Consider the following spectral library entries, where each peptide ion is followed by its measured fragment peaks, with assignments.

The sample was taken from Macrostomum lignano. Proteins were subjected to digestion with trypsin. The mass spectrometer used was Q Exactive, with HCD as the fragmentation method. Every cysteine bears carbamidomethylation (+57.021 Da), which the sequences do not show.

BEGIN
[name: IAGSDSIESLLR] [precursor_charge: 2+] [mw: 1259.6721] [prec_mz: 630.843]
m/z	I	Annotation
101.072	38	int(AG-CO)
119.049	59
120.081	167
129.066	51	int(AG)
129.102	140
130.087	56
136.076	999
147.113	90
157.134	358	a_2+
159.091	56
173.129	69	int(SI-CO)
175.119	165	y_1+
185.129	256	b_2+
187.144	36
199.181	58	int(LL-CO)
201.124	123	int(SI)
216.098	37	int(AGS)
216.134	47
223.108	40
227.176	75	int(LL)
234.145	147
242.150	75	b_3+
244.093	43
251.103	53
314.207	77	int(SLL)
382.095	40
397.208	183
488.319	136	y_4+
510.293	74
617.363	194	y_5+
722.196	47
730.447	97	y_6+
739.222	58
754.302	39
817.480	197	y_7+
932.505	137	y_8+
1019.541	88	y_9+
1058.549	36	y_10-H2O+
1076.559	470	y_10+
1147.595	261	y_11+
END
Estimated probability: 99%